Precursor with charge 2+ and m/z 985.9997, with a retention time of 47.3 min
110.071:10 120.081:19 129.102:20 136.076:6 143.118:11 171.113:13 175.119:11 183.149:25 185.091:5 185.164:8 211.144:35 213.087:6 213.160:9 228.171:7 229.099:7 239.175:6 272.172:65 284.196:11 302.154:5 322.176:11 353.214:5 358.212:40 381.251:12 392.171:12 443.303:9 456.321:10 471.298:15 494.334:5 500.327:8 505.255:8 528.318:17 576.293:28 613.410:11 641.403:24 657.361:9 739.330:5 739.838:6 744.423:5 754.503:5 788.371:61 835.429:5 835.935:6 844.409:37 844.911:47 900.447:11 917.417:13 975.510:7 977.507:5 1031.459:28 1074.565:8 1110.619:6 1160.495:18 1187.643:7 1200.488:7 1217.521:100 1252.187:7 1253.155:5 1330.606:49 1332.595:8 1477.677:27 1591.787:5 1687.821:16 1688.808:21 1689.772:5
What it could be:
#1 GLLPLFLGENEPDALNCR (prob. 90%)
Backbone bonds with an ion: 14 of 17 | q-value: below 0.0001 | Organism: Akkermansia muciniphila
Marked peaks: {"120.08": "immonium F", "143.12": "a2", "171.11": "b2", "175.12": "y1", "183.15": "internal-LP-CO", "185.09": "internal-PD-CO", "211.14": "internal-LP", "213.09": "internal-PD", "284.20": "b3", "358.21": "internal-PLF", "381.25": "b4", "392.17": "y3", "471.30": "internal-LPLF", "494.33": "b5", "505.26": "y4", "528.32": "internal-PLFLG", "576.29": "y5", "613.41": "a6", "641.40": "b6", "657.36": "internal-PLFLGE", "788.37": "y7", "844.41": "y15 2+", "844.91": "y15 2+ M+1", "917.42": "y8", "1031.46": "y9", "1160.50": "y10", "1200.49": "y11-NH3", "1217.52": "y11", "1330.61": "y12", "1477.68": "y13", "1687.82": "y15"}

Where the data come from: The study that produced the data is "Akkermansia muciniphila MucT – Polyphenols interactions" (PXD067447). The biological material was derived from Akkermansia muciniphila ATCC BAA-835. The sample: strain: MucT (ATCC BAA-835); material: cells; medium: basal medium; treatment: vehicle control; time: 21 h. Cleaved with trypsin. Instrument: Orbitrap Exploris 480 (fragmentation by HCD).